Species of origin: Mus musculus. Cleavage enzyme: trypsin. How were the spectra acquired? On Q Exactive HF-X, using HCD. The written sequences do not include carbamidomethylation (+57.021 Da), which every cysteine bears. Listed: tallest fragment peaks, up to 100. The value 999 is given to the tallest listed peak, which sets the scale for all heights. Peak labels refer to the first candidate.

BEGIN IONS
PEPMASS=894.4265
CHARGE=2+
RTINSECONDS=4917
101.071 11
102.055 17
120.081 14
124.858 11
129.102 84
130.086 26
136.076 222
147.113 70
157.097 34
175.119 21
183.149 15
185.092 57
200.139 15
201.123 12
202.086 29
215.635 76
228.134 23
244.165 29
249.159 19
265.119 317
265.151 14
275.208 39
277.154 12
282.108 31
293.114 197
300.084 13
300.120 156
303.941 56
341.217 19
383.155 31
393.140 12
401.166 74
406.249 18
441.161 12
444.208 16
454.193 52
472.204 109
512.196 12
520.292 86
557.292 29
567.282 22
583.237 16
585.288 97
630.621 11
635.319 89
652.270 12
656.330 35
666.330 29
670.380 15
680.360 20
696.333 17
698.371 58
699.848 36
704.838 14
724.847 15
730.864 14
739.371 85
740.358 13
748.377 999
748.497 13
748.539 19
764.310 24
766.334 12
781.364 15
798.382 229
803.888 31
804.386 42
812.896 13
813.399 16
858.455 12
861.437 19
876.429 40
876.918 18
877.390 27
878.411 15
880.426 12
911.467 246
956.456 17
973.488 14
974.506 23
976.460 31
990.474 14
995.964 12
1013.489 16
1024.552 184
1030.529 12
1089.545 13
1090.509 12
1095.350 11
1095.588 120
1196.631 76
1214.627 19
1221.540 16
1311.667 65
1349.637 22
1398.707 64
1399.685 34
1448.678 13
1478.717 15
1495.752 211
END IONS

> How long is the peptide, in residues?
Length: 15 residues.

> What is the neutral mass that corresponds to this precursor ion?
Mass (neutral) 1786.838 Da, computed as (m/z − 1.00728) × 2.

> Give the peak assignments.
102.055 imm E | 129.102 y1-18 | 130.086 y1-17 | 136.076 imm Y | 147.113 y1 | 157.097 int(PS-28) | 185.092 int(PS) | 249.159 int(LY-28) | 265.119 a2 | 275.208 y2 | 277.154 int(LY) | 282.108 int(PSD-18) | 293.114 b2 | 300.120 int(PSD) | 393.140 int(YDN) | 401.166 int(PSDT) | 406.249 y3 | 472.204 int(PSDTA) | 520.292 y4 | 585.288 int(PSDTAL) | 635.319 y5 | 656.330 y11^2 | 699.848 y12^2 | 739.371 y13-18^2 | 748.377 y13^2 | 764.310 b7 | 798.382 y6 | 803.888 y14-18^2 | 804.386 y14-17^2 | 812.896 y14^2 | 813.399 y14^2 isotope | 877.390 b8 | 911.467 y7 | 990.474 b9 | 1024.552 y8 | 1095.588 y9 | 1196.631 y10 | 1311.667 y11 | 1478.717 y13-17 | 1495.752 y13

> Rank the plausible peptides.
YEPSDTALLYDNMKK
Confidence: secure, 99%